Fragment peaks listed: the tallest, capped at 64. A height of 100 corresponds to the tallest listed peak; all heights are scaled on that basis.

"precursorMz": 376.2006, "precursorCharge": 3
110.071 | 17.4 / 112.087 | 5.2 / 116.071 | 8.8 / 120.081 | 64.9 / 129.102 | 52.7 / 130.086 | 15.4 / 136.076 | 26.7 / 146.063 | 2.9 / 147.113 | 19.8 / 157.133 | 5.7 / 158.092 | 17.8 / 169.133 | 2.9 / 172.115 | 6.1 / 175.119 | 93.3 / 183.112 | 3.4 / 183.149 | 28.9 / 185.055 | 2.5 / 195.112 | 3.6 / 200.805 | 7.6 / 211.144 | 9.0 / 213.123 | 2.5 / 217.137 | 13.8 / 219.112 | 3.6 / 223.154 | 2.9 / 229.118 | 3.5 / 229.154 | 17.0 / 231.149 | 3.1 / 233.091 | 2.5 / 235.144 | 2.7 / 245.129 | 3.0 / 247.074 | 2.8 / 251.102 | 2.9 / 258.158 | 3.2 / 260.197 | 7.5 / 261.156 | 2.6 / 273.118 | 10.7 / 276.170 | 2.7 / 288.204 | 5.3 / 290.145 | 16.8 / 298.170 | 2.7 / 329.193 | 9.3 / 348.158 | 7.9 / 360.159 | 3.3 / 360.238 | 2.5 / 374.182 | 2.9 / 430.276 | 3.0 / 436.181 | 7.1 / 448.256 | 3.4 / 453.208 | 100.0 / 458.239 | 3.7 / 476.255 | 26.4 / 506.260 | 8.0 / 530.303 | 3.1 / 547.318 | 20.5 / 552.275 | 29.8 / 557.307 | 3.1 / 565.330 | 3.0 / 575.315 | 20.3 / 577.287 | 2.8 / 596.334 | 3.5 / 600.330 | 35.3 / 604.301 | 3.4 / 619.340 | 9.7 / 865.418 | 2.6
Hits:
- KFAEVVYDR - 99%
Precursor mass error: -1.7 ppm
Intensity explained: 56%
Backbone bonds with an ion: 6 of 8
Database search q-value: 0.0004
Protein's organism: Apis mellifera
Precursor neutral mass: 1125.580 Da
Order not fixed by the main ion series: K1-F2, A3-E4
Ions assigned: {"Imm-R-17": 112.087, "Imm-F": 120.081, "Imm-Y": 136.076, "y(1)-17": 158.092, "y(1)": 175.119, "internal FA": 219.112, "internal EV": 229.118, "b(2)-18": 258.158, "y(2)-17": 273.118, "b(2)": 276.170, "y(2)": 290.145, "b(3)-18": 329.193, "internal FAE": 348.158, "y(3)-17": 436.181, "a(4)": 448.256, "y(3)": 453.208, "b(4)-18": 458.239, "b(4)": 476.255, "y(4)": 552.275, "b(5)-18": 557.307, "b(5)": 575.315}

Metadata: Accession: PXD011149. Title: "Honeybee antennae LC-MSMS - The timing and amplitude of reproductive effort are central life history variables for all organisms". The sample comes from Apis mellifera. Proteolysis was carried out with trypsin. MS/MS acquired on Q Exactive.